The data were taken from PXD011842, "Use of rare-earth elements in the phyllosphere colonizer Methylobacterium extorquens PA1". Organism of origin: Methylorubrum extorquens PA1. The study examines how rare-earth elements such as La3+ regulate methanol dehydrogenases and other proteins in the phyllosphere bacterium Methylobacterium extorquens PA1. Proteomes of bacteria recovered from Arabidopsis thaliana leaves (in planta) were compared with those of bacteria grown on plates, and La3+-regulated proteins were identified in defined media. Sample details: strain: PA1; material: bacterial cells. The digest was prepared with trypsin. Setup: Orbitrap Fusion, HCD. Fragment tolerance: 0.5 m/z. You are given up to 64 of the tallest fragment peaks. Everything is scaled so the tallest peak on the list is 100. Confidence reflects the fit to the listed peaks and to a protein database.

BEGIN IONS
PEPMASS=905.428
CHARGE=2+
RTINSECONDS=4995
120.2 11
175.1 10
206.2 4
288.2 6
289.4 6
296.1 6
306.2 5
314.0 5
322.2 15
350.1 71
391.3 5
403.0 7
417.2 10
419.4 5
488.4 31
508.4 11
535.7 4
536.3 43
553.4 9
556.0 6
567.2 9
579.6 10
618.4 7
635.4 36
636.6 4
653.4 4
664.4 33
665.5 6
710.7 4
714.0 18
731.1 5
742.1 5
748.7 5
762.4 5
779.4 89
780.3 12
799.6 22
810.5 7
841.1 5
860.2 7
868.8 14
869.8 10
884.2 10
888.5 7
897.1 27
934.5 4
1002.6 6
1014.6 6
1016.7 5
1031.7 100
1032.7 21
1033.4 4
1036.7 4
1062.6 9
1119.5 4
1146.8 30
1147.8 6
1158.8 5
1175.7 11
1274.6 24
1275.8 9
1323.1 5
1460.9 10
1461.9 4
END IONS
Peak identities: F immonium = 120.2, y1 = 175.1, a3 = 322.2, b3 = 350.1, y3 = 417.2, y4 = 488.4, a4 = 508.4, b4 = 536.3, y5-NH3 = 618.4, y5 = 635.4, y5 isotope = 636.6, b5 = 664.4, b5 isotope = 665.5, y11²⁺ = 731.1, y6 = 748.7, b6-NH3 = 762.4, b6 = 779.4, b6 isotope = 780.3, y12²⁺ = 799.6, y7 = 934.5, y8-NH3 = 1014.6, y8 = 1031.7, y8 isotope = 1032.7, b8 = 1062.6, y9 = 1146.8, y9 isotope = 1147.8, b9-NH3 = 1158.8, b9 = 1175.7, y10 = 1274.6, y10 isotope = 1275.8, y11 = 1460.9, y11 isotope = 1461.9
Proposed sequence: (pyro)-QTHWQDPWLFAQNR
Estimated confidence: high, 99%
Other candidates: n/a
Monoisotopic mass: 1808.8383 Da
Share of listed intensity explained: 74%
Protein: CoA ester lyase (mclA, P71503)
Taxon: Methylorubrum extorquens
Neutral mass: 1808.841 Da
Residues whose order the peaks leave open: Q1-T2, Q12-N13